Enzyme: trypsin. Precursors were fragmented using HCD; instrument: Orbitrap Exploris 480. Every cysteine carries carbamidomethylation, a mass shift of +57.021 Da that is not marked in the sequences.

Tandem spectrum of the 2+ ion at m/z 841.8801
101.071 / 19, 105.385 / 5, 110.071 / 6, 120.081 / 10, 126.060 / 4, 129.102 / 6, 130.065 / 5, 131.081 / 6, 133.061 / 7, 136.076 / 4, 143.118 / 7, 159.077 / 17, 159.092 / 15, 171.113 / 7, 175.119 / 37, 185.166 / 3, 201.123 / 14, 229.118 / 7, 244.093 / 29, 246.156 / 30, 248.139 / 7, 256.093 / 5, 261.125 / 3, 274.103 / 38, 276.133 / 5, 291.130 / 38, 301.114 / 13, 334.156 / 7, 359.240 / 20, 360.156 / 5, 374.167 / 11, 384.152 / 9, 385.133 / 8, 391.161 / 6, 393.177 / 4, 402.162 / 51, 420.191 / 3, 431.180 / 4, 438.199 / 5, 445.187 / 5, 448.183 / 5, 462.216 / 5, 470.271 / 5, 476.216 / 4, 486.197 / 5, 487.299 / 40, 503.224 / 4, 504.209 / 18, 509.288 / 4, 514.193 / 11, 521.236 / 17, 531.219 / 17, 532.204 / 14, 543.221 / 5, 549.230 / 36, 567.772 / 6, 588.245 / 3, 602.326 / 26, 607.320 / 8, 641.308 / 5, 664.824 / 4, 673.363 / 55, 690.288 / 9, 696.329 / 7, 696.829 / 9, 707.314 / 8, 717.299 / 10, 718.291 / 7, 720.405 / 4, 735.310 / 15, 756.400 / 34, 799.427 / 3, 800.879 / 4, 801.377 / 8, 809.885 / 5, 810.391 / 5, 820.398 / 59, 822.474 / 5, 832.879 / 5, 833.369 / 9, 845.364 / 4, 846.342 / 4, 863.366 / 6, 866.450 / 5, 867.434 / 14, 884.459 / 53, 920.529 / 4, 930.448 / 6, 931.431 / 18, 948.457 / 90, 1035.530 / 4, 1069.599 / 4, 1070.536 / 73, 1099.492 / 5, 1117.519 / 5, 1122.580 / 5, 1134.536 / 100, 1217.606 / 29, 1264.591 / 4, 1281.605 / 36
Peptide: TGDQFWQM(+15.99)ADQLAR
Conf.: almost certain, 99%
Other candidates: none
Elemental formula: C72H107N21O24S | Theoretical neutral mass: 1681.7519 Da | Stretches of unproven order: T1-G2
Interpreted peaks: [(101.071, "imm(Q)"), (120.081, "imm(F)"), (131.081, "a2+"), (159.077, "b2+"), (159.092, "imm(W)"), (175.119, "y1+"), (244.093, "internal DQ"), (246.156, "y2+"), (248.139, "internal QF-CO"), (256.093, "b3-H2O+"), (274.103, "b3+"), (276.133, "internal QF"), (301.114, "internal GDQ"), (334.156, "internal FW"), (359.240, "y3+"), (374.167, "a4+"), (384.152, "b4-H2O+"), (385.133, "b4-NH3+"), (391.161, "internal DQF"), (402.162, "b4+"), (448.183, "internal GDQF"), (462.216, "internal QFW"), (470.271, "y4-NH3+"), (487.299, "y4+"), (521.236, "a5+"), (531.219, "b5-H2O+"), (532.204, "b5-NH3+"), (549.230, "b5+"), (567.772, "y9++"), (602.326, "y5+"), (641.308, "y10++"), (673.363, "y6+"), (696.329, "y11-H2O++"), (696.829, "y11-NH3++"), (707.314, "a6+"), (717.299, "b6-H2O+"), (735.310, "b6+"), (756.400, "y7-CH4SO+"), (809.885, "prec-CH4SO++"), (810.391, "prec-CH4SO++ isotope"), (820.398, "y7+"), (832.879, "prec-H2O++"), (833.369, "prec-NH3++"), (845.364, "b7-H2O+"), (846.342, "b7-NH3+"), (863.366, "b7+"), (884.459, "y8-CH4SO+"), (930.448, "y8-H2O+"), (931.431, "y8-NH3+"), (948.457, "y8+"), (1070.536, "y9-CH4SO+"), (1117.519, "y9-NH3+"), (1134.536, "y9+"), (1217.606, "y10-CH4SO+"), (1281.605, "y10+")]